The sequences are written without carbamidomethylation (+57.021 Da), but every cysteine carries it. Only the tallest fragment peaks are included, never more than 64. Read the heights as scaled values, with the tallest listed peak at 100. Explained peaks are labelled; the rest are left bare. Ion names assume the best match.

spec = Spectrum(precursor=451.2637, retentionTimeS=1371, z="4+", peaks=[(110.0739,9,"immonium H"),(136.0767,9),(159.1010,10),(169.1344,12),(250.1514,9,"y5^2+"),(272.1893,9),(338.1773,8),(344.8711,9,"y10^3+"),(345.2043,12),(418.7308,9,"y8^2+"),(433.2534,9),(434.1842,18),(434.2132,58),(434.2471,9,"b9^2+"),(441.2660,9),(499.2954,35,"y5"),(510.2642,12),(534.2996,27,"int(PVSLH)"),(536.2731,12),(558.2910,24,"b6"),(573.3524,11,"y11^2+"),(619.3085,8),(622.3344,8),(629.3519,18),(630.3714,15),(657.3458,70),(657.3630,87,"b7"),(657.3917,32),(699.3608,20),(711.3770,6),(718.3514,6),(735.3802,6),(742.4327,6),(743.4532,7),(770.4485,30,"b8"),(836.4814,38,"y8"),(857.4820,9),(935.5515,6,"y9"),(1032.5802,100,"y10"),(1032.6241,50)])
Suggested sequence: RLSGSGVIPVSLHPGAVR
Probability correct: 0.90
Could also be: none close
Molecular formula: C79H136N26O22
Matched intensity: 48%
Bonds covered: 6 of 17
Protein's organism: Opisthorchis viverrini
Observed mass: 1801.026 Da
Order not fixed by the main ion series: R1-G6, S11-H13, P14-R18

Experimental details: Taxonomy: Opisthorchis viverrini. Recorded for this sample: material: extracellular vesicles pelleting at 15,000 g (microvesicles); extract: EV cargo (luminal) proteins. Peptides were generated by digestion with trypsin. Spectra from TripleTOF 6600.